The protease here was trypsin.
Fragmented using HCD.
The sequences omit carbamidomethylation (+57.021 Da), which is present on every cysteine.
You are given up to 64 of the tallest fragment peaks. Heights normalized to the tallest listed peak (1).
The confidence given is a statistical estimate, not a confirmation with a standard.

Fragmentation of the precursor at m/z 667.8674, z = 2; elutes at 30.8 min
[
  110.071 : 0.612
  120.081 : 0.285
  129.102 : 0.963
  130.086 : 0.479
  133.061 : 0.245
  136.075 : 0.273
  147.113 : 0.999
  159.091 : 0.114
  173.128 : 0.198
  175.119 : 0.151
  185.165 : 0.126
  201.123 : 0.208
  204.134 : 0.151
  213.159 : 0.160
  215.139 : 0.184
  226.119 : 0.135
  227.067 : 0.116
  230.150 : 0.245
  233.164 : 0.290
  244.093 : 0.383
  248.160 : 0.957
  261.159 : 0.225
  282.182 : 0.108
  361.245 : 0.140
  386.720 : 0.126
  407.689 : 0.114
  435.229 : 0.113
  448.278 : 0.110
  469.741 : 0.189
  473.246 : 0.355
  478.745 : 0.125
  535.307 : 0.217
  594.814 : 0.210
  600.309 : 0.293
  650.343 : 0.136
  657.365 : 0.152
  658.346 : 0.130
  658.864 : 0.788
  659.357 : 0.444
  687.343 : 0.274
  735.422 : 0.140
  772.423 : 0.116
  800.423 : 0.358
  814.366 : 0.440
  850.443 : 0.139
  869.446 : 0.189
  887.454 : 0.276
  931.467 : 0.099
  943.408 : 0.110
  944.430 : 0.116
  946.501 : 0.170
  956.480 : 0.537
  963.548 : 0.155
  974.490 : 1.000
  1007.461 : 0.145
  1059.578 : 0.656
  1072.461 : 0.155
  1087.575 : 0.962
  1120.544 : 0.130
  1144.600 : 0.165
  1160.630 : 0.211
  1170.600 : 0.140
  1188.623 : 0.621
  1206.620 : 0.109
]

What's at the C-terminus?
Residue: lysine (K).

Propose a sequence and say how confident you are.
1. NTRIDSISSLTK 99%

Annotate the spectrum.
129.102 = y1-H2O, 130.086 = y1-NH3, 147.113 = y1, 173.128 = int(SI-CO), 201.123 = int(SI), 215.139 = int(LT), 230.150 = y2-H2O, 248.160 = y2, 361.245 = y3, 435.229 = b8-H2O++, 448.278 = y4, 478.745 = b9-H2O++, 535.307 = y5, 594.814 = b11++, 600.309 = b5, 658.864 = prec-H2O++, 659.357 = prec-NH3++, 687.343 = b6, 735.422 = y7, 800.423 = b7, 850.443 = y8, 869.446 = b8-H2O, 887.454 = b8, 946.501 = y9-NH3, 956.480 = b9-H2O, 963.548 = y9, 974.490 = b9, 1059.578 = a10, 1087.575 = b10, 1160.630 = a11, 1170.600 = b11-H2O, 1188.623 = b11

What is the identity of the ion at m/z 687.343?
Ion b6 is the peak at m/z 687.343: the first 6 residues (NTRIDS), charge 1+.

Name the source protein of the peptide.
Reticulon-3 (Rtn3, Q9ES97, Mus musculus), residues 747 to 758.